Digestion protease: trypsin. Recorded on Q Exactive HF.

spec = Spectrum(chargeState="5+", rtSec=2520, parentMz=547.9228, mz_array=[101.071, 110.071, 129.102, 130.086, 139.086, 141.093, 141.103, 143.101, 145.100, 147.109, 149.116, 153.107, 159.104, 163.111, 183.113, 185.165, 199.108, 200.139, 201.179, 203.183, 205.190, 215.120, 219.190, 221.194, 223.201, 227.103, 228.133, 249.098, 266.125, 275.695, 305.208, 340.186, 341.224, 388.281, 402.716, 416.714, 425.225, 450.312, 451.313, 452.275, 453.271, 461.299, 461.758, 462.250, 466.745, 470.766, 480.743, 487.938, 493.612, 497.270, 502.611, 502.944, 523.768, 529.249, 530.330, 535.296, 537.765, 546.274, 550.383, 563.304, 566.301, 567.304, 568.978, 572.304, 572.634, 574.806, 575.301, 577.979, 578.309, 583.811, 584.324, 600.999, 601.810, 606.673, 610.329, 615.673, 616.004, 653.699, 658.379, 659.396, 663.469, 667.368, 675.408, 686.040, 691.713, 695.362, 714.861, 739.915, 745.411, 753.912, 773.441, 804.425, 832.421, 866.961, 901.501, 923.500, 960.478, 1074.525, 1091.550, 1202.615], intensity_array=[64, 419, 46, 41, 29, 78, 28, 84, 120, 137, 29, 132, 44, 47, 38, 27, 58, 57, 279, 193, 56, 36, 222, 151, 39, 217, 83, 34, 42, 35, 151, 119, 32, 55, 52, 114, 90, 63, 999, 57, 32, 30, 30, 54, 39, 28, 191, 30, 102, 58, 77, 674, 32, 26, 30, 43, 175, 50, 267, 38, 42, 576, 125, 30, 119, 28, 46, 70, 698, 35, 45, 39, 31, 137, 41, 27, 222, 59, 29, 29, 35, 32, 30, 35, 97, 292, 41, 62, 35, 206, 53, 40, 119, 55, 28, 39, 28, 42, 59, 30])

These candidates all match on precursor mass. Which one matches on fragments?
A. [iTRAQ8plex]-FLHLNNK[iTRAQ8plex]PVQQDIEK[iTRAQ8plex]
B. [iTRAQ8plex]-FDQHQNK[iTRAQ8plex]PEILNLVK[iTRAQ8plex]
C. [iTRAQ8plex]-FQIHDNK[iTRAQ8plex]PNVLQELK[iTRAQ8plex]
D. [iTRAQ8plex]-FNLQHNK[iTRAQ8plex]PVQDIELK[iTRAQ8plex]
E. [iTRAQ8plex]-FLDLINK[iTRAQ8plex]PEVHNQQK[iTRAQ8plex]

[iTRAQ8plex]-FDQHQNK[iTRAQ8plex]PEILNLVK[iTRAQ8plex], labeled B. Compare the matched b and y ions: 2 for A, 22 for B, 3 for C, 2 for D and 2 for E.

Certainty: 99%
Peaks accounted for:
mz,ion
101.071,imm(Q)
110.071,imm(H)
199.108,PE-CO internal
200.139,LN-CO internal
227.103,PE internal
228.133,LN internal
266.125,QH internal
275.695,y2^2+
340.186,PEI internal
416.714,b4^2+
451.313,y1
452.275,b1
453.271,PEIL internal
480.743,b5^2+
502.944,b7^3+
529.249,b6-NH3^2+
535.296,b8^3+
537.765,b6^2+
550.383,y2
567.304,b2
578.309,b9^3+
616.004,b10^3+
653.699,b11^3+
659.396,K[iTRAQ8plex]PE internal
663.469,y3
667.368,a3
675.408,QNK[iTRAQ8plex] internal
691.713,b12^3+
695.362,b3
753.912,b7^2+
773.441,NK[iTRAQ8plex]PE internal
804.425,a4
832.421,b4
866.961,b9^2+
923.500,b10^2+
960.478,b5
1074.525,b6